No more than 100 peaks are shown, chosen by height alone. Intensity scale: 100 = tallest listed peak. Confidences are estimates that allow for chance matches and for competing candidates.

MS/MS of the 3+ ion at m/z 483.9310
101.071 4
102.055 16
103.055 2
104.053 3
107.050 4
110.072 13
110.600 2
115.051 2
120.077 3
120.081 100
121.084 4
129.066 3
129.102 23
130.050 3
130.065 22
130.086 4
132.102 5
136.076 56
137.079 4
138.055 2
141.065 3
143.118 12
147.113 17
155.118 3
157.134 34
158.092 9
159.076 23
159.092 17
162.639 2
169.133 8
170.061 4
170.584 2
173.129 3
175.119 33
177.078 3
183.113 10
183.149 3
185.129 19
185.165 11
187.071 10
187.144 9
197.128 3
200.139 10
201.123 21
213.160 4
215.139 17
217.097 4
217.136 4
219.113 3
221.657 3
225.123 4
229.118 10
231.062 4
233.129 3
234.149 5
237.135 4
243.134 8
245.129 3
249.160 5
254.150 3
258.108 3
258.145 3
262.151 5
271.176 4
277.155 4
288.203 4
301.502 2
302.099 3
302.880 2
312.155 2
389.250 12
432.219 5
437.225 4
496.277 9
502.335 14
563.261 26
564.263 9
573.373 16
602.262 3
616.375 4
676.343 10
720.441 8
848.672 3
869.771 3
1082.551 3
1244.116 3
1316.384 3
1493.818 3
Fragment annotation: 175.12 y1 +R | 432.22 y3 +QE | 563.26 y4 +M | 676.34 y5 +L | 185.13 b2 +AI | 158.09 y1-17 | 157.13 a2 | 101.07 immonium Q | 102.06 immonium E | 104.05 immonium M | 120.08 immonium F | 121.08 immonium F+i | 564.26 y4+i
Possible identities:
#1 AIELFSLLMQER (prob. 0.90)
Mods: none
Monoisotopic mass: 1448.7697 Da
Share of listed intensity explained: 34%
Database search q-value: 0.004
From protein: Ribonucleoside-diphosphate reductase (nrdA, B6EN43)
Residues: 395-406
Taxon: Aliivibrio salmonicida
Probably co-isolated: DADDEWFALTLR (3+), giving 187.07 b2 | 288.20 y2 | 302.10 b3 | 389.25 y3 | 502.34 y4 | 573.37 y5 | 720.44 y6

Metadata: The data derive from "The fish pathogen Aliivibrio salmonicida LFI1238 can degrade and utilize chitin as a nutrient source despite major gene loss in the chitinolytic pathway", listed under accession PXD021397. In terms of species, the sample is from Aliivibrio salmonicida LFI1238. The sample: strain: LFI1238; medium: minimal medium with 1% beta-chitin as sole carbon source; time: mid-exponential phase. The digest was prepared with trypsin. The measurements used Q Exactive as the mass spectrometer and HCD for fragmentation.